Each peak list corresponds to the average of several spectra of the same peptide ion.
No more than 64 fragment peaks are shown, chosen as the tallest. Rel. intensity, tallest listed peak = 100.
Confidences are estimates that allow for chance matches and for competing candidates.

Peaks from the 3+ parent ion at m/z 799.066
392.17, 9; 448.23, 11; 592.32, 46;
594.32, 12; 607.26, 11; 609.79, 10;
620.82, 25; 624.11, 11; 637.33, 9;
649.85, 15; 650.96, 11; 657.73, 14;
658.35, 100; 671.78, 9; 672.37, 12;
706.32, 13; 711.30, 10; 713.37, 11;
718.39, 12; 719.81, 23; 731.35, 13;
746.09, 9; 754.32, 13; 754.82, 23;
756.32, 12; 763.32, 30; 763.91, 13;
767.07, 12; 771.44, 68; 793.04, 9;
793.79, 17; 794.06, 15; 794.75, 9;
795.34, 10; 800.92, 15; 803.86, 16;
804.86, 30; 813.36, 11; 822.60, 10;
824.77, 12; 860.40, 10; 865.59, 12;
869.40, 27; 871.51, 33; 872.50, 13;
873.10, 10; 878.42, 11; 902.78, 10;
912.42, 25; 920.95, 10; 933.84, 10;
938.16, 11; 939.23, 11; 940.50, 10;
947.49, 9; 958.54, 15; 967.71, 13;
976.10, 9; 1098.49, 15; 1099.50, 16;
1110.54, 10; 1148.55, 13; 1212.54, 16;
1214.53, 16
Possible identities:
#1 LGHGEVDFGWGGPESVLPLSWR (90%)
Formula: C111H159N29O31
Theoretical neutral mass: 2394.1757 Da
Explained intensity: 46%
Peak identities:
392.17, 9 unknown; 448.23, 11 y3; 592.32, 46 y10^2;
594.32, 12 unknown; 607.26, 11 unknown; 609.79, 10 unknown;
620.82, 25 y11^2; 624.11, 11 unknown; 637.33, 9 unknown;
649.85, 15 unknown; 650.96, 11 unknown; 657.73, 14 unknown;
658.35, 100 y5; 671.78, 9 unknown; 672.37, 12 unknown;
706.32, 13 unknown; 711.30, 10 unknown; 713.37, 11 unknown;
718.39, 12 unknown; 719.81, 23 b14^2; 731.35, 13 unknown;
746.09, 9 unknown; 754.32, 13 b15-H2O^2; 754.82, 23 b15-H2O^2 iso1;
756.32, 12 unknown; 763.32, 30 b15^2; 763.91, 13 unknown;
767.07, 12 unknown; 771.44, 68 y6; 793.04, 9 precursor-H2O^3;
793.79, 17 unknown; 794.06, 15 unknown; 794.75, 9 unknown;
795.34, 10 unknown; 800.92, 15 unknown; 803.86, 16 b16-H2O^2;
804.86, 30 unknown; 813.36, 11 unknown; 822.60, 10 unknown;
824.77, 12 unknown; 860.40, 10 b17-H2O^2; 865.59, 12 unknown;
869.40, 27 b17^2; 871.51, 33 unknown; 872.50, 13 unknown;
873.10, 10 unknown; 878.42, 11 unknown; 902.78, 10 unknown;
912.42, 25 b9; 920.95, 10 unknown; 933.84, 10 unknown;
938.16, 11 unknown; 939.23, 11 unknown; 940.50, 10 y8-NH3;
947.49, 9 unknown; 958.54, 15 unknown; 967.71, 13 unknown;
976.10, 9 unknown; 1098.49, 15 b10; 1099.50, 16 b10 iso1;
1110.54, 10 unknown; 1148.55, 13 unknown; 1212.54, 16 b12;
1214.53, 16 unknown

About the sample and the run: Sample: Zea mays. These are CID spectra.